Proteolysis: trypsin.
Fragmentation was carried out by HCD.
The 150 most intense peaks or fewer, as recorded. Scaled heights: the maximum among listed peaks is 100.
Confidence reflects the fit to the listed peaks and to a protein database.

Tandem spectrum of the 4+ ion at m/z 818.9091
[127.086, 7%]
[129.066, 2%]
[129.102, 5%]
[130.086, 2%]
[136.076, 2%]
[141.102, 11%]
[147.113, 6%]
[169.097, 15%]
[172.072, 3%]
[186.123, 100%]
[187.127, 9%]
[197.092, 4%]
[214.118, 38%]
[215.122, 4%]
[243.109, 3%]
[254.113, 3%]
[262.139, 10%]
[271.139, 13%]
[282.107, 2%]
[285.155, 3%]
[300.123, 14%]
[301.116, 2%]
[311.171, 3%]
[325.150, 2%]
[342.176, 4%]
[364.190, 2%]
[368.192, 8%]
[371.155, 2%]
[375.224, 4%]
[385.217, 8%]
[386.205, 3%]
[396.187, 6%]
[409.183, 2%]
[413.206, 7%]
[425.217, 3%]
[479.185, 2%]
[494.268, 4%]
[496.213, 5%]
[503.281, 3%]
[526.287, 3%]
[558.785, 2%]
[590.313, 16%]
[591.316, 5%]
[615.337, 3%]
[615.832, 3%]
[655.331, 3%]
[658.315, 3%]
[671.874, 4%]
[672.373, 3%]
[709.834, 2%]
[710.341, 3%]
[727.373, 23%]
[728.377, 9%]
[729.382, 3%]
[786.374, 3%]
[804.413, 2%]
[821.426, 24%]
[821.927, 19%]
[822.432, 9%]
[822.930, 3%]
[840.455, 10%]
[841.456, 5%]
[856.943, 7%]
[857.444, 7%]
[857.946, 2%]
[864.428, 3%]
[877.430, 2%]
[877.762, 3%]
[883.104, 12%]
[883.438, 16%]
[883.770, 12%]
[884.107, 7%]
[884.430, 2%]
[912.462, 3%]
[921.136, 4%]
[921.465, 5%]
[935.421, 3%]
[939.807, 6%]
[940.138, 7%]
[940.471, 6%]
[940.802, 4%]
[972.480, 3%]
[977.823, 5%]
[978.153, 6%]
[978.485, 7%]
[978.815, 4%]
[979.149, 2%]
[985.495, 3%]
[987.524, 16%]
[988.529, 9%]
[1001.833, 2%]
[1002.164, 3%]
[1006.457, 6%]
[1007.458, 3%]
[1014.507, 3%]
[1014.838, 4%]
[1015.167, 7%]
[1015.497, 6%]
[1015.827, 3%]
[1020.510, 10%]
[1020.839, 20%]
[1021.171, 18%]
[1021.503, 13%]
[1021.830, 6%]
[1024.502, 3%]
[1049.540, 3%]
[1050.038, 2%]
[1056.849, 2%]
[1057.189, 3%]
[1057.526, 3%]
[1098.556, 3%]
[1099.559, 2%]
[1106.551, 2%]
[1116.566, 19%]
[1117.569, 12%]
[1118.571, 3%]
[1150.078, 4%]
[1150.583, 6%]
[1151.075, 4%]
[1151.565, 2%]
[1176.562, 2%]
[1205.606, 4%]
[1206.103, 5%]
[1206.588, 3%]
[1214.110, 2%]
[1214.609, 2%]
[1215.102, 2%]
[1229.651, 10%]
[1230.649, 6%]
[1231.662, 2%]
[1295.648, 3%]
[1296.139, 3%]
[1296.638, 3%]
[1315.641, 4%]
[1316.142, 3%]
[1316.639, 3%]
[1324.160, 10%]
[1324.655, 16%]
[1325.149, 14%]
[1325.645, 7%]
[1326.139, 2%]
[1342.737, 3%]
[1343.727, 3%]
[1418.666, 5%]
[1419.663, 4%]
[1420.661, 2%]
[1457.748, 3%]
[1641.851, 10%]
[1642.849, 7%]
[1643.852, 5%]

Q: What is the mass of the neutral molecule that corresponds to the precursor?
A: Computed: 3271.607 Da. Method: (m/z − 1.00728) × 4.

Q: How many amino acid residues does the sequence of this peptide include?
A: It has 30 residues.

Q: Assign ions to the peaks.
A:
* 147.113 = y1
* 262.139 = y2
* 375.224 = y3
* 503.281 = y4
* 590.313 = y5
* 727.373 = y6
* 364.190 = y6++
* 840.455 = y7
* 987.524 = y8
* 494.268 = y8++
* 1116.566 = y9
* 558.785 = y9++
* 1229.651 = y10
* 1342.737 = y11
* 671.874 = y11++
* 1457.748 = y12
* 1641.851 = y14
* 821.426 = y14++
* 856.943 = y15++
* 985.495 = y17++
* 1049.540 = y18++
* 1150.078 = y20++
* 1214.110 = y21++
* 1295.648 = y22++
* 1324.160 = y23++
* 883.104 = y23+++
* 939.807 = y25+++
* 977.823 = y26+++
* 1020.510 = y28+++
* 214.118 = b2
* 271.139 = b3
* 342.176 = b4
* 129.102 = y1-H2O
* 130.086 = y1-NH3
* 710.341 = y6-NH3
* 1098.556 = y9-H2O
* 912.462 = y16-NH3++
* 1205.606 = y21-NH3++
* 1315.641 = y23-NH3++
* 197.092 = b2-NH3
* 254.113 = b3-NH3
* 325.150 = b4-NH3
* 496.213 = b6-NH3
* 186.123 = a2
* 129.066 = internal GA
* 141.102 = internal AP-CO
* 169.097 = internal AP
* 172.072 = internal NG
* 243.109 = internal GAN
* 285.155 = internal NGI
* 368.192 = internal KEQ-H2O
* 371.155 = internal APSD
* 386.205 = internal KEQ
* 526.287 = internal PSDLL
* 655.331 = internal PSDLLE
* 136.076 = immonium Y
* 187.127 = a2 iso1
* 215.122 = b2 iso1
* 591.316 = y5 iso1
* 672.373 = y11++ iso1
* 728.377 = y6 iso1
* 729.382 = y6 iso2
* 821.927 = y14++ iso1
* 822.432 = y14++ iso2
* 822.930 = y14++ iso3
* 841.456 = y7 iso1
* 857.444 = y15++ iso1
* 857.946 = y15++ iso2
* 883.438 = y23+++ iso1
* 883.770 = y23+++ iso2
* 884.107 = y23+++ iso3
* 940.138 = y25+++ iso1
* 940.471 = y25+++ iso2
* 940.802 = y25+++ iso3
* 978.153 = y26+++ iso1
* 978.485 = y26+++ iso2
* 978.815 = y26+++ iso3
* 988.529 = y8 iso1
* 1020.839 = y28+++ iso1
* 1021.171 = y28+++ iso2
* 1021.503 = y28+++ iso3
* 1050.038 = y18++ iso1
* 1099.559 = y9-H2O iso1
* 1117.569 = y9 iso1
* 1118.571 = y9 iso2
* 1150.583 = y20++ iso1
* 1151.075 = y20++ iso2
* 1206.103 = y21-NH3++ iso1
* 1214.609 = y21++ iso1
* 1215.102 = y21++ iso2
* 1230.649 = y10 iso1
* 1231.662 = y10 iso2
* 1296.139 = y22++ iso1
* 1296.638 = y22++ iso2
* 1316.142 = y23-NH3++ iso1
* 1316.639 = y23-NH3++ iso2
* 1324.655 = y23++ iso1
* 1325.149 = y23++ iso2
* 1325.645 = y23++ iso3
* 1642.849 = y14 iso1
* 1643.852 = y14 iso2

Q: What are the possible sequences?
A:
#1 NVGANGIGYQSNKEQAPSDLLEFLHSQIDK (99%)

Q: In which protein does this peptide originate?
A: Chondroitin sulfate N-acetylgalactosaminyltransferase 2 (CSGALNACT2, Q8N6G5), residues 101 to 130.

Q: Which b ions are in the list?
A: b2, b3 and b4.